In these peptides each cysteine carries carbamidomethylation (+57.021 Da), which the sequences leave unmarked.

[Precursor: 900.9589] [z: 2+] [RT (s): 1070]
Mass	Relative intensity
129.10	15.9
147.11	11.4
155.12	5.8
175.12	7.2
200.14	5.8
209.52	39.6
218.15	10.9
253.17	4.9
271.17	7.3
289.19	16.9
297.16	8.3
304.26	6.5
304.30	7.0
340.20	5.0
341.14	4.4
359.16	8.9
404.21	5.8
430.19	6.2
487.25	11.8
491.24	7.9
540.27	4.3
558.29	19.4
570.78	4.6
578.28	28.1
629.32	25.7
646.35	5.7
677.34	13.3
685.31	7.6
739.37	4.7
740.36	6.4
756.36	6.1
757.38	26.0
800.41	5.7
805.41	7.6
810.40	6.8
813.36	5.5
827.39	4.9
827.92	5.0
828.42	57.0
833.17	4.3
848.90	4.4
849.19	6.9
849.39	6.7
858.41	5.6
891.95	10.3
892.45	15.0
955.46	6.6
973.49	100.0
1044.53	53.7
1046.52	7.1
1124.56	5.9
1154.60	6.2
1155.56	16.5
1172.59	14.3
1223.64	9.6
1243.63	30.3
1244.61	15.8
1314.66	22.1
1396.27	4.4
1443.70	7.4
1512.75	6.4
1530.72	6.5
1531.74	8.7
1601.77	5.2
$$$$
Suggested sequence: KAASEAAQAPAQVSSDAAK 99%
Precursor error: +1.0 ppm
Intensity explained: 77%
Bond coverage: 16 of 18
Source protein: Putative methyltransferase (TGGT1_310070, A0A125YVY5)
Location: 201-219
Precursor neutral mass: 1799.903 Da
Order taken from the database: K1-A2, P10-A11
Interpreted peaks:
mz,ion
147.11,y1
218.15,y2
289.19,y3
404.21,y4
491.24,y5
578.28,y6
677.34,y7
805.41,y8
973.49,y10
1044.53,y11
1172.59,y12
1243.63,y13
1314.66,y14
1443.70,y15
1530.72,y16
1601.77,y17
200.14,b2
271.17,b3
487.25,b5
558.29,b6
629.32,b7
757.38,b8
828.42,b9
1124.56,b12
1223.64,b13
1512.75,b16
129.10,y1-H2O
1154.60,y12-H2O
1155.56,y12-NH3
253.17,b3-H2O
340.20,b4-H2O
540.27,b6-H2O
739.37,b8-H2O
740.36,b8-NH3
810.40,b9-H2O
891.95,precursor-H2O^2+
892.45,precursor-NH3^2+
297.16,QAP internal
359.16,AASE internal

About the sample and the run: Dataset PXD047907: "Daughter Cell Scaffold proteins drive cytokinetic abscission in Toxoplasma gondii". Source species: Toxoplasma gondii GT1. Tachyzoite lysates immunoprecipitated with anti-HA (Protein A beads); inputs urea/trypsin digested, IPs digested with iST kit (Trypsin/LysC); nanoLC C18 90 min gradient on Q Exactive HF, DDA top20 HCD. Sample details: material: tachyzoites. The sample was digested using trypsin.